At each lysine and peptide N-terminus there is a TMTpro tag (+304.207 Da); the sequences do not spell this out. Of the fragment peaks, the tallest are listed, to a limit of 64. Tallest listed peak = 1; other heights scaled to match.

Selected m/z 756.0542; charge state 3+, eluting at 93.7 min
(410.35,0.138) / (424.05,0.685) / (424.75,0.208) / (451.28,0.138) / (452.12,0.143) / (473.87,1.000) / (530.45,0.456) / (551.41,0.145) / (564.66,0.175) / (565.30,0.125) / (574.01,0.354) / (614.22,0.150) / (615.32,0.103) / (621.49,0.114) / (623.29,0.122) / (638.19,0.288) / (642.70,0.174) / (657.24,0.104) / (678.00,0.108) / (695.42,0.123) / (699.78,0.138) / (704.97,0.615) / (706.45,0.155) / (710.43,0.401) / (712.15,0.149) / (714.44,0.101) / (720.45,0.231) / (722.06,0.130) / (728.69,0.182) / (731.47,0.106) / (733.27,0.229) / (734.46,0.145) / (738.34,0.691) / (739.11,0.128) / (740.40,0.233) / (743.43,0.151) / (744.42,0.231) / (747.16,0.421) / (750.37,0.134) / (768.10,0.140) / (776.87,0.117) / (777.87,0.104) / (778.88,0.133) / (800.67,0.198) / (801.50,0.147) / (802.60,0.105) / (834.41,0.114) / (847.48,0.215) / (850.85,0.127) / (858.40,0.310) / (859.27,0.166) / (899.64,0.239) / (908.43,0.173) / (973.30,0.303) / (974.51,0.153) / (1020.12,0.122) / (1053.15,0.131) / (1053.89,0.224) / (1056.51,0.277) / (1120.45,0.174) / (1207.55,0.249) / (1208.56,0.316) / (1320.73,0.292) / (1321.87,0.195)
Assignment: ELYHVISFDGSYVNYR
P(correct): 0.99
Formula: C99[13C]7H153N23[15N]2O30
Theoretical neutral mass: 2265.1391 Da
Mass error: +0.7 ppm
Explained intensity: 40%
Protein: DNA-directed RNA polymerase II subunit RPB1 (Polr2a, P08775)
Protein positions: 1381-1396
Organism: Mus musculus
Neutral mass: 2265.141 Da
Ion assignments: y3 (452.12) | y4 (551.41) | y5 (714.44) | y7 (858.40) | y8 (973.30) | y9 (1120.45) | y10 (1207.55) | y11 (1320.73) | y13²⁺ (778.88) | b4 (847.48) | b5²⁺ (473.87) | b6²⁺ (530.45) | b9²⁺ (704.97) | b11²⁺ (776.87) | b11-H2O²⁺ (768.10) | b7²⁺ or y14³⁺ (574.01) | b3 or y12²⁺ (710.43) | prec-H2O³⁺ (750.37) | y7 iso1 (859.27) | y11 iso1 (1321.87)

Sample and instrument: The sample is from Mus musculus. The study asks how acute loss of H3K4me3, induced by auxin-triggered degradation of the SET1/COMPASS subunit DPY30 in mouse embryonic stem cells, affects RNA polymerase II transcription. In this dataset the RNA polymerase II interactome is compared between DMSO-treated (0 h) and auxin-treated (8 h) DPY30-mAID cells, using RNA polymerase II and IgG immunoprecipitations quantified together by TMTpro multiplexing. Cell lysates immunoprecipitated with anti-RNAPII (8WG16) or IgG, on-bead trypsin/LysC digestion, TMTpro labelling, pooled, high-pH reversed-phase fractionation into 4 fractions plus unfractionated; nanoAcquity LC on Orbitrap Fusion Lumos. Sample conditions: strain: E14 embryonic stem cells, DPY30-mAID; material: cells; extract: immunoprecipitate; mixed conditions: vehicle (DMSO) 0 h and auxin 8 h; anti-RNA polymerase II and IgG control pull-downs. Proteins were subjected to digestion with trypsin. Instrument: Orbitrap Fusion Lumos (fragmentation by CID). Expect fragment mass errors of up to 0.5 m/z.